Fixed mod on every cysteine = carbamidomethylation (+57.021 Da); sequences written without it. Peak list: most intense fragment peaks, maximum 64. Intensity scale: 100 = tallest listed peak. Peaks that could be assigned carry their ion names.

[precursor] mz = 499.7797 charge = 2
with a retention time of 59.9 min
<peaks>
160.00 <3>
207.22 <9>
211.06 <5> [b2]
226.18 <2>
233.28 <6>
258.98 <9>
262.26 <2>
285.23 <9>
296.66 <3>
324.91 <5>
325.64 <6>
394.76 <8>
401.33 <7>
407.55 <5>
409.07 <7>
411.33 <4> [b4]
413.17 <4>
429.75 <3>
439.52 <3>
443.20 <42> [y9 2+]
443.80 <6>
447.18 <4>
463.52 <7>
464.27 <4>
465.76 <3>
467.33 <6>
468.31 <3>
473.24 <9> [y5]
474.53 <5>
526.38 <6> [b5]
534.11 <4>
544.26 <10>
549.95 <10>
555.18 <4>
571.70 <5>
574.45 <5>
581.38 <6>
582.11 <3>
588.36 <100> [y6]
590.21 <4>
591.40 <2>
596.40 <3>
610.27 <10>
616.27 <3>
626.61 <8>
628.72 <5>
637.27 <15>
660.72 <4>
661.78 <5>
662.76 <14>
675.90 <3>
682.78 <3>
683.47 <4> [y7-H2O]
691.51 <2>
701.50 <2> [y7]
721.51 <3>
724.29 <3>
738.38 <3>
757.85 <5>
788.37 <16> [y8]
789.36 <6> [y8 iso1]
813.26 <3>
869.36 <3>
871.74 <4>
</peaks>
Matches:
1. LPSLDPASAK [confident, 99%]
Modified residues: none; Formula: C44H75N11O15; Theoretical neutral mass: 997.5444 Da; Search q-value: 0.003; Protein's organism: Homo sapiens; Precursor neutral mass: 997.545 Da; Cleavage: one end was not made by the enzyme

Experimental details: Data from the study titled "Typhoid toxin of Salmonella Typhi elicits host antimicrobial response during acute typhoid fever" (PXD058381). The sample comes from Homo sapiens. Conditions of this sample: material: blood plasma, immunodepleted of 14 abundant proteins. The protein sample was treated with trypsin for digestion. Fragment spectra were generated by CID and measured on LTQ Orbitrap Elite. Fragments were measured at unit resolution, so match them within 0.5 m/z.